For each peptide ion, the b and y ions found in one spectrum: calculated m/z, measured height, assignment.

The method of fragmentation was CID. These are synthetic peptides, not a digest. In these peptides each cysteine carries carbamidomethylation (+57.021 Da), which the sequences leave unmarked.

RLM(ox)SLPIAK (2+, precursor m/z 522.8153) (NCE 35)
218.1499 (410) <y2>
270.1924 (10) <b2>
309.1756 (140) <b5(2+)>
331.2340 (30) <y3>
357.7020 (320) <b6(2+)>
414.2440 (20) <b7(2+)>
417.2278 (60) <b3>
428.2867 (390) <y4>
449.7626 (220) <b8(2+)>
504.2599 (120) <b4>
541.3708 (20) <y5>
617.3439 (809) <b5>
628.4028 (30) <y6>
714.3967 (30) <b6>
775.4382 (10) <y7>
827.4808 (999) <b7>
888.5223 (40) <y8>
898.5179 (889) <b8>

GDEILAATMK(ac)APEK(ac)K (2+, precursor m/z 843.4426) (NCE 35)
317.2183 (70) <y2>
415.1823 (40) <b4>
446.2609 (10) <y3>
528.2664 (30) <b5>
543.3137 (999) <y4>
544.2944 (120) <y9(2+)>
572.2894 (10) <b11(2+)>
579.8130 (10) <y10(2+)>
599.3035 (50) <b6>
614.3508 (320) <y5>
636.3550 (10) <y11(2+)>
670.3406 (90) <b7>
685.3370 (30) <b13(2+)>
692.8970 (20) <y12(2+)>
770.3898 (20) <b14(2+)>
771.3883 (70) <b8>
784.4564 (210) <y6>
814.9318 (50) <y14(2+)>
902.4288 (80) <b9>
915.4968 (140) <y7>
1016.5445 (190) <y8>
1072.5343 (260) <b10>
1087.5817 (120) <y9>
1143.5714 (809) <b11>
1158.6188 (100) <y10>
1271.7028 (30) <y11>
1369.6667 (100) <b13>
1539.7723 (90) <b14>

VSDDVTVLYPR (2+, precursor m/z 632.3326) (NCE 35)
187.1077 (10) <b2>
272.1717 (320) <y2>
302.1347 (30) <b3>
374.7213 (20) <y6(2+)>
417.1616 (160) <b4>
424.2554 (20) <y7(2+)>
435.2350 (999) <y3>
481.7689 (10) <y8(2+)>
516.2300 (270) <b5>
539.2824 (80) <y9(2+)>
548.3191 (599) <y4>
582.7984 (90) <y10(2+)>
617.2777 (130) <b6>
647.3875 (230) <y5>
716.3461 (170) <b7>
748.4352 (679) <y6>
829.4302 (430) <b8>
847.5036 (100) <y7>
962.5306 (50) <y8>
992.4935 (230) <b9>
1077.5575 (110) <y9>
1089.5463 (40) <b10>
1164.5895 (40) <y10>

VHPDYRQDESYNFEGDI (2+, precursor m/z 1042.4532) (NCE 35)
433.1929 (20) <y4>
449.2143 (120) <b4>
580.2613 (50) <y5>
612.2776 (30) <b5>
694.3043 (60) <y6>
695.8047 (20) <b11(2+)>
752.8262 (60) <b12(2+)>
768.3787 (30) <b6>
818.3497 (30) <y13(2+)>
826.3604 (160) <b13(2+)>
857.3676 (30) <y7>
875.8632 (10) <y14(2+)>
890.8817 (450) <b14(2+)>
896.4373 (40) <b7>
919.3925 (100) <b15(2+)>
924.3896 (999) <y15(2+)>
944.3996 (60) <y8>
976.9059 (769) <b16(2+)>
992.9190 (190) <y16(2+)>
1011.4643 (300) <b8>
1073.4421 (60) <y9>
1140.5068 (130) <b9>
1227.5389 (30) <b10>
1316.5277 (30) <y11>
1390.6022 (130) <b11>
1472.6288 (30) <y12>
1504.6451 (100) <b12>
1635.6921 (240) <y13>
1651.7135 (30) <b13>
1750.7191 (10) <y14>
1847.7719 (679) <y15>

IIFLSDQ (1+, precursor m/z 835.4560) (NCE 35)
262.1034 (40) <y2>
349.1354 (90) <y3>
374.2438 (490) <b3>
462.2195 (340) <y4>
487.3279 (460) <b4>
574.3599 (340) <b5>
609.2878 (999) <y5>
689.3868 (989) <b6>
722.3719 (80) <y6>

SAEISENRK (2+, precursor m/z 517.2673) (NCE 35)
159.0764 (150) <b2>
288.1190 (420) <b3>
303.2139 (20) <y2>
317.1694 (40) <y5(2+)>
373.7114 (260) <y6(2+)>
401.2031 (70) <b4>
417.2568 (230) <y3>
438.2327 (390) <y7(2+)>
444.2145 (20) <b8(2+)>
473.7513 (120) <y8(2+)>
488.2351 (40) <b5>
546.2994 (190) <y4>
617.2777 (30) <b6>
633.3315 (999) <y5>
746.4155 (400) <y6>
875.4581 (120) <y7>
887.4218 (60) <b8>

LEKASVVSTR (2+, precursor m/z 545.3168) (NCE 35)
175.1190 (60) <y1>
243.1339 (40) <b2>
276.1666 (10) <y2>
360.2060 (40) <y7(2+)>
363.1987 (100) <y3>
364.2211 (20) <b7(2+)>
371.2289 (70) <b3>
424.2534 (999) <y8(2+)>
442.2660 (240) <b4>
458.2609 (40) <b9(2+)>
462.2671 (190) <y4>
488.7747 (140) <y9(2+)>
529.2980 (50) <b5>
561.3355 (110) <y5>
628.3665 (70) <b6>
648.3675 (500) <y6>
719.4046 (649) <y7>
727.4349 (50) <b7>
847.4996 (180) <y8>
915.5146 (20) <b9>

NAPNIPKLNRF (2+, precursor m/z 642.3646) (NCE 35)
436.2303 (20) <y3>
510.2671 (50) <b5>
549.8246 (999) <y9(2+)>
559.8251 (40) <b10(2+)>
585.3431 (70) <y10(2+)>
774.4621 (390) <y6>
887.5461 (30) <y7>
1001.5891 (20) <y8>
1098.6418 (60) <y9>

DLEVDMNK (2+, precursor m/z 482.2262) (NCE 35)
147.1128 (32) <y1>
229.1183 (430) <b2>
261.1557 (140) <y2>
358.1609 (311) <b3>
368.1707 (54) <y6(2+)>
392.1962 (54) <y3>
424.7128 (11) <y7(2+)>
457.2293 (172) <b4>
507.2231 (290) <y4>
572.2562 (32) <b5>
606.2916 (644) <y5>
703.2967 (258) <b6>
735.3342 (999) <y6>
817.3397 (43) <b7>